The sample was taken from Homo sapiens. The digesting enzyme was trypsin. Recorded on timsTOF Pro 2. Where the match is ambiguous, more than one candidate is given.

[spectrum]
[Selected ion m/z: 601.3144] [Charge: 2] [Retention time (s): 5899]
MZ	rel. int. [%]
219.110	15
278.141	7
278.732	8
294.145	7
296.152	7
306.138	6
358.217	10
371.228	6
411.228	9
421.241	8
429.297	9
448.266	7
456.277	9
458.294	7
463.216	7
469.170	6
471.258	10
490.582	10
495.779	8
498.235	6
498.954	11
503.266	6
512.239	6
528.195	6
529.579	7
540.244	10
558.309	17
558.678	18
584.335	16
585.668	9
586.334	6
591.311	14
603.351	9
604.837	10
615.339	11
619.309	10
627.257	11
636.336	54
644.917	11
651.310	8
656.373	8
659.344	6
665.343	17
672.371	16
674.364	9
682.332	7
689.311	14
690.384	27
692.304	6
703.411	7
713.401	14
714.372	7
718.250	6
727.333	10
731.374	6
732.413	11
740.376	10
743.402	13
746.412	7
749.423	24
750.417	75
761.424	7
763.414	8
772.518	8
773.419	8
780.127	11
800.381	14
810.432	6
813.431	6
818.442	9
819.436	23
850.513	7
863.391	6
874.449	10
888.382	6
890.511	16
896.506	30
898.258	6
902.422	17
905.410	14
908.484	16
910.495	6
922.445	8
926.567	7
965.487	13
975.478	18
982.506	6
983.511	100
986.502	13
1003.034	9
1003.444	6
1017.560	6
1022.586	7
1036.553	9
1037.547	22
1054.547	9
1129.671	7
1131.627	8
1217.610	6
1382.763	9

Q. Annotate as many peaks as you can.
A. 294.145 y2 +QF, 636.336 y5 +DKV, 749.423 y6 +I, 983.511 y8 +SF, 1054.547 y9 +A, 219.110 b2 +FA, 908.484 b8, 1036.553 b9 +Q, 619.309 y5-NH3, 1037.547 y9-NH3, 463.216 SFID internal, 471.258 DKVQ internal

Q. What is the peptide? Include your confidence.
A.
1) FASFIDKVQF: confident, 99%

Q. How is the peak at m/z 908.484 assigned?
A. The ion observed at m/z 908.484 is b8. It represents the first 8 residues (FASFIDKV), charge 1+.